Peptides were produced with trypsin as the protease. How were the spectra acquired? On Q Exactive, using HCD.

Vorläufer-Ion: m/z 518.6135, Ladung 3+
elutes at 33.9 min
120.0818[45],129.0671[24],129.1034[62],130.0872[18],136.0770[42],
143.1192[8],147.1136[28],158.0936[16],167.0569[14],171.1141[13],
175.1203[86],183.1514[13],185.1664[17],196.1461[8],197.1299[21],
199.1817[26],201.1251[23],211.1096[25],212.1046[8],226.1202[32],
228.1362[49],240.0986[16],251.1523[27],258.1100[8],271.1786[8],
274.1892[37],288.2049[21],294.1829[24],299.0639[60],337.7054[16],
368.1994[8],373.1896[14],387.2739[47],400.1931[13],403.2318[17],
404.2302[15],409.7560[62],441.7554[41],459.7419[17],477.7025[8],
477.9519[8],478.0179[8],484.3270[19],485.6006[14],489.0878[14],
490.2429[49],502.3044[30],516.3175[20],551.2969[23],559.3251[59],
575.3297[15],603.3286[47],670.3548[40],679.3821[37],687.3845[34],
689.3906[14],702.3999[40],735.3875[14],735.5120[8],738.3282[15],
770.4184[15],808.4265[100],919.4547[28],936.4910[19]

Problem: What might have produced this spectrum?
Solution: EQLHLVM[Oxidation]QGDVIR
Estimated probability: 99%

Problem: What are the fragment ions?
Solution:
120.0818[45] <none>,129.0671[24] <none>,129.1034[62] <none>,130.0872[18] <none>,136.0770[42] <none>,
143.1192[8] <none>,147.1136[28] <none>,158.0936[16] <y1-NH3+>,167.0569[14] <none>,171.1141[13] <none>,
175.1203[86] <y1+>,183.1514[13] <none>,185.1664[17] <none>,196.1461[8] <none>,197.1299[21] <none>,
199.1817[26] <none>,201.1251[23] <none>,211.1096[25] <none>,212.1046[8] <none>,226.1202[32] <none>,
228.1362[49] <none>,240.0986[16] <b2-H2O+>,251.1523[27] <none>,258.1100[8] <b2+>,271.1786[8] <y2-NH3+>,
274.1892[37] <none>,288.2049[21] <y2+>,294.1829[24] <none>,299.0639[60] <none>,337.7054[16] <none>,
368.1994[8] <none>,373.1896[14] <none>,387.2739[47] <y3+>,400.1931[13] <none>,403.2318[17] <none>,
404.2302[15] <none>,409.7560[62] <none>,441.7554[41] <none>,459.7419[17] <none>,477.7025[8] <none>,
477.9519[8] <none>,478.0179[8] <none>,484.3270[19] <none>,485.6006[14] <none>,489.0878[14] <none>,
490.2429[49] <b4-H2O+>,502.3044[30] <y4+>,516.3175[20] <none>,551.2969[23] <none>,559.3251[59] <y5+>,
575.3297[15] <none>,603.3286[47] <b5-H2O+>,670.3548[40] <y6-NH3+>,679.3821[37] <none>,687.3845[34] <y6+>,
689.3906[14] <none>,702.3999[40] <b6-H2O+>,735.3875[14] <none>,735.5120[8] <none>,738.3282[15] <none>,
770.4184[15] <y7-CH4SO+>,808.4265[100] <none>,919.4547[28] <none>,936.4910[19] <none>
Probable co-eluting peptide: VQEYLEVR, 2+, precursor 518.28. Ions: b2+ 228.1362, y2+ 274.1892, y3+ 403.2318, y4+ 516.3175, y5+ 679.3821, y6+ 808.4265, y7+ 936.4910